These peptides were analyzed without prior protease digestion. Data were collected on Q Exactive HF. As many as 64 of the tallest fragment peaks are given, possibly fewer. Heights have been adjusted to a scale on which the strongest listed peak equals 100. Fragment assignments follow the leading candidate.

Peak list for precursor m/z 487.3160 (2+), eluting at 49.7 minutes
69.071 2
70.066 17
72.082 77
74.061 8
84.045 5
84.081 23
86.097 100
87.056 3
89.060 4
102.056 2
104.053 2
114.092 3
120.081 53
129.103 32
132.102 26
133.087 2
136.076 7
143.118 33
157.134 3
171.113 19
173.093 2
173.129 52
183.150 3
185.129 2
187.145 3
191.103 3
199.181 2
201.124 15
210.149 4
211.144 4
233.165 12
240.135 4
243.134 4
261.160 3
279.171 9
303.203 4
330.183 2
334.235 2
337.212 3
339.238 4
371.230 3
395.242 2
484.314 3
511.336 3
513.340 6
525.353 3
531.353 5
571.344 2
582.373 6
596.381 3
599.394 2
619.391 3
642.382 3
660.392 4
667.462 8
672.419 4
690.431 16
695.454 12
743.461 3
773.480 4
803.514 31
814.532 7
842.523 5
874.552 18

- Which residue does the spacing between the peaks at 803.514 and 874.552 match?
  The residue matching the gap of 71.038 is alanine (A), residue mass 71.037.

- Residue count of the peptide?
  Its length is 9 residues.

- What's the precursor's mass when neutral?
  From (m/z − 1.00728) × 2 we get 972.617 Da.

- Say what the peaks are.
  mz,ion
72.082,imm. V
86.097,imm. L/I
114.092,y(1)-H2O
120.081,imm. F
132.102,y(1)
143.118,a(2)
157.134,internal-AL-CO
171.113,b(2)
185.129,internal-AL
261.160,y(2)-H2O
279.171,y(2)
511.336,b(5)
582.373,b(6)
619.391,y(5)
667.462,a(7)
690.431,y(6)
695.454,b(7)
803.514,y(7)
814.532,a(8)
842.523,b(8)
874.552,y(8)

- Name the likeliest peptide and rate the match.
  * VALARALFI: 90%

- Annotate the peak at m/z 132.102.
  m/z 132.102 = y(1); the last residue (I), charge 1+.

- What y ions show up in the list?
  y1, y2, y5, y6, y7 and y8.

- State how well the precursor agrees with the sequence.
  The expected m/z is 487.3133, making the error +5.6 ppm.

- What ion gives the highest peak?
  The ion observed at m/z 86.097 is imm. L/I. It represents the immonium ion of leucine or isoleucine.